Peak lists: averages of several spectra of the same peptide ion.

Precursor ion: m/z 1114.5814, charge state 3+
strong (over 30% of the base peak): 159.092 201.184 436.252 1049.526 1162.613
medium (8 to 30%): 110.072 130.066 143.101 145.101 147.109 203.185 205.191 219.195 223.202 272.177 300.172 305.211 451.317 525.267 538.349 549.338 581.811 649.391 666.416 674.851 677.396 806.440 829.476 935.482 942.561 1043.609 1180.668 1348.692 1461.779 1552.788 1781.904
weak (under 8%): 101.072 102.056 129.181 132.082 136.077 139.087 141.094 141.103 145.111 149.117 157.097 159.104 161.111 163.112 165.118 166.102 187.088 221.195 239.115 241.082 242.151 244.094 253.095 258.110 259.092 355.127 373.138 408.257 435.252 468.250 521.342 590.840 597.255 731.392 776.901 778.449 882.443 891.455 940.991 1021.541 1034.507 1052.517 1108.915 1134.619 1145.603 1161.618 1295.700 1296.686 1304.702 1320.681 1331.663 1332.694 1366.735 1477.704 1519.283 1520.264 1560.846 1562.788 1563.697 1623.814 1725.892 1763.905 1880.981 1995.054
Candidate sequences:
  (+304.21)-MLQEENIWIVGTAGEADHTLYQSK(+304.21)	almost certain
Mods: an iTRAQ 8-plex tag on the N-terminus and an iTRAQ 8-plex tag on K24; Elemental formula: C134[13C]14H233N37[15N]2O46S; Theoretical neutral mass: 3340.7223 Da; Matched intensity: 67%; Order not shown by the fragments: G11-A13, G14-E15
Interpreted peaks: immonium Q (101.07); immonium E (102.06); immonium H (110.07); immonium Y (136.08); internal VG (157.10); immonium W (159.09); internal HT (239.12); internal EE-H2O (241.08); internal LQ (242.15); internal EN (244.09); internal DH (253.10); internal QE (258.11); internal EE (259.09); internal IW-CO (272.18); internal IW (300.17); tag ion (305.21); internal EEN-H2O (355.13); internal EEN (373.14); a1 (408.26); b1 (436.25); y1 (451.32); a2 (521.34); y2 (538.35); b2 (549.34); y7++ (590.84); y3 (666.42); b3 (677.40); y11++ (776.90); a4 (778.45); b4 (806.44); y4 (829.48); y14-H2O++ (882.44); y14++ (891.46); b5 (935.48); y15++ (940.99); y5 (942.56); a6 (1021.54); y6 (1043.61); b6 (1049.53); prec-NH3+++ (1108.92); a7 (1134.62); b7 (1162.61); y7 (1180.67); y8 (1295.70); y8 iso1 (1296.69); a8 (1320.68); b8-NH3 (1331.66); b8 (1348.69); y9 (1366.74); b9 (1461.78); y11 (1552.79); b10 (1560.85); y14-H2O (1763.91); y14 (1781.90); y15 (1880.98)

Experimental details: The sample was prepared from Escherichia coli. The spectra were recorded with HCD fragmentation.